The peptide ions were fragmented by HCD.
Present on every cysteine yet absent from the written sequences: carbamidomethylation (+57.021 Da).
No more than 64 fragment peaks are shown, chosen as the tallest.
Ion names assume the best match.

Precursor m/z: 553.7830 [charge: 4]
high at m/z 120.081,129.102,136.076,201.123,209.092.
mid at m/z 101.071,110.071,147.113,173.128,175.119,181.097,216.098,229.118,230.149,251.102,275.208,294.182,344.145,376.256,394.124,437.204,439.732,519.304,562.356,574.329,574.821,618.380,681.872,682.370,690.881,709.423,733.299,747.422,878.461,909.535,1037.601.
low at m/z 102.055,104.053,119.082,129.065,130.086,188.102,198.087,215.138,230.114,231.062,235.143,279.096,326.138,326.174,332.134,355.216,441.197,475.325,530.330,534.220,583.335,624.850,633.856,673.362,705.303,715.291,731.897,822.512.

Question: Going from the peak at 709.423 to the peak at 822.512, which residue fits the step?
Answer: They sit 113.089 apart, and that matches leucine or isoleucine (L/I) (residue mass 113.084).

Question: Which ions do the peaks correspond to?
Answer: 101.071 -> imm. Q | 102.055 -> a1 | 120.081 -> imm. F | 129.065 -> int. GA | 129.102 -> y1-H2O | 130.086 -> y1-NH3 | 136.076 -> imm. Y | 147.113 -> y1 | 173.128 -> int. SL-CO | 188.102 -> int. NT-CO | 198.087 -> int. NT-H2O | 201.123 -> int. SL | 209.092 -> b2-H2O | 216.098 -> int. NT | 229.118 -> int. LD | 230.114 -> int. TQ | 230.149 -> int. TK | 231.062 -> int. DD | 251.102 -> int. DY-CO | 275.208 -> y2 | 279.096 -> int. DY | 344.145 -> int. LDD | 355.216 -> y6²⁺ | 376.256 -> y3 | 394.124 -> int. DDY | 437.204 -> b4-H2O | 441.197 -> int. PLDD | 475.325 -> y4 | 519.304 -> y10²⁺ | 562.356 -> y5 | 574.329 -> y11-H2O²⁺ | 574.821 -> y11-NH3²⁺ | 583.335 -> y11²⁺ | 624.850 -> y12-H2O²⁺ | 633.856 -> y12²⁺ | 681.872 -> y13-H2O²⁺ | 682.370 -> y13-NH3²⁺ | 690.881 -> y13²⁺ | 709.423 -> y6 | 715.291 -> b6-H2O | 731.897 -> y14-NH3²⁺ | 733.299 -> b6 | 822.512 -> y7 | 909.535 -> y8 | 1037.601 -> y10

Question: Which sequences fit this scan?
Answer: EPLDDYVNTQGASLFSVTKK
P(correct): 0.99